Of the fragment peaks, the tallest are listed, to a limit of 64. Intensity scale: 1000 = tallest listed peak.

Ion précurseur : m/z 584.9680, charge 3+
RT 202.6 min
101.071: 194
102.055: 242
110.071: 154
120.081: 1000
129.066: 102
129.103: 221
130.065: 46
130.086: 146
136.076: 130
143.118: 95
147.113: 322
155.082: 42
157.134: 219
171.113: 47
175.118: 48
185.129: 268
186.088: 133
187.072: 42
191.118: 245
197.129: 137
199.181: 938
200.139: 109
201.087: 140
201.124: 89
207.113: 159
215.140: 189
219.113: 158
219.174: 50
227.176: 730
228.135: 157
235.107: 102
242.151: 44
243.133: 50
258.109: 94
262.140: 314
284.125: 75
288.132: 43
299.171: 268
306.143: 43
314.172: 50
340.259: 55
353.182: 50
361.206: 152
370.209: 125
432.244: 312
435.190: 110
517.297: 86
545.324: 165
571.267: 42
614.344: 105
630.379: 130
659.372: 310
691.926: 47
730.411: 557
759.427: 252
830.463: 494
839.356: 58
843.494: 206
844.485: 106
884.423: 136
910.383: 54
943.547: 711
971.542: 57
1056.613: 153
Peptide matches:
#1 FASFEAQ[Deamidated]GALANIAVDK [95%]
Modifications: deamidation on Q7
Monoisotopic mass: 1751.8730 Da
Error: +5.2 ppm
Matched intensity: 43%
Bond coverage: 12 of 16
Protein: HLA class II histocompatibility antigen, DR alpha chain (HLA-DRA, P01903)
Organism: Homo sapiens
Precursor neutral mass: 1751.882 Da
Peak identities: 102.055 [E immonium], 120.081 [F immonium], 129.103 [y1-18], 130.086 [y1-17], 147.113 [y1], 191.118 [a2], 219.113 [b2], 242.151 [internal GAL], 258.109 [internal AQ[Deamidated]G], 262.140 [y2], 288.132 [b3-18], 299.171 [internal LAN], 306.143 [b3], 361.206 [y3], 370.209 [internal ALAN], 432.244 [y4], 435.190 [internal ASFE], 545.324 [y5], 659.372 [y6], 730.411 [y7], 839.356 [b8], 843.494 [y8], 910.383 [b9], 971.542 [y10]

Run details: The biological material was derived from Homo sapiens. Experimental condition: material: formalin-fixed paraffin-embedded tumor tissue; clinical group: diffuse large B-cell lymphoma; mixed: patient tumor and super-SILAC cell line standard; extract: tryptic peptides, strong anion exchange fractionation. For digestion, trypsin was used. Fragmented by HCD.